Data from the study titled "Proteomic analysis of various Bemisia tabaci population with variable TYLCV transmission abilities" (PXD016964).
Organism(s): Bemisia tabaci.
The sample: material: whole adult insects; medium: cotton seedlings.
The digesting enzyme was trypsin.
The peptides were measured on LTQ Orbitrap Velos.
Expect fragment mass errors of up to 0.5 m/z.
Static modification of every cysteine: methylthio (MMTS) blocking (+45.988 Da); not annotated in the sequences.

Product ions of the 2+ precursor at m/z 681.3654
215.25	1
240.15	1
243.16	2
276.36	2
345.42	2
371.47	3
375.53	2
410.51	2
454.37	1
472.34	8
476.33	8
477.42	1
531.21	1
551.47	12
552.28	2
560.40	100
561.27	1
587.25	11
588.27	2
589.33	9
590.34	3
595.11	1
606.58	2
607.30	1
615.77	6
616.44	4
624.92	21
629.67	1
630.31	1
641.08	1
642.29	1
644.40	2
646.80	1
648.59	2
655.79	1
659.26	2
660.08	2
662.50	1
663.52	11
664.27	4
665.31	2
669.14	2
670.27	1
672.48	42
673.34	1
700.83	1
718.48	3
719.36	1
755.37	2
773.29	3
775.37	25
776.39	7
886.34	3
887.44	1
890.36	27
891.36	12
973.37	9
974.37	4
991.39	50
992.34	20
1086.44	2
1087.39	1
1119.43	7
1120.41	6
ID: IEKTDGELTVTR - confident, 99%
Chemical formula: C57H100N16O22
Precursor mass error: -2.6 ppm
Explained intensity: 84%
Bond coverage: 9 of 11
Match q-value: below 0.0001
Taxon: Bemisia tabaci
Order taken from the database: T9-V10, T11-R12
Fragment annotation:
y2: 276.36
y4: 476.33
y5: 589.33
y6: 718.48
y7: 775.37
y8: 890.36
y9: 991.39
y10: 1119.43
y10++: 560.40
y11++: 624.92
b2: 243.16
b4: 472.34
b5: 587.25
b6: 644.40
b7: 773.29
b8: 886.34
b10: 1086.44
y9-H2O: 973.37
y10-H2O++: 551.47
parent-H2O++: 672.48
y4 isotope: 477.42
b5 isotope: 588.27
y5 isotope: 590.34
y6 isotope: 719.36
y7 isotope: 776.39
b8 isotope: 887.44
y8 isotope: 891.36
y9 isotope: 992.34
b10 isotope: 1087.39
y10 isotope: 1120.41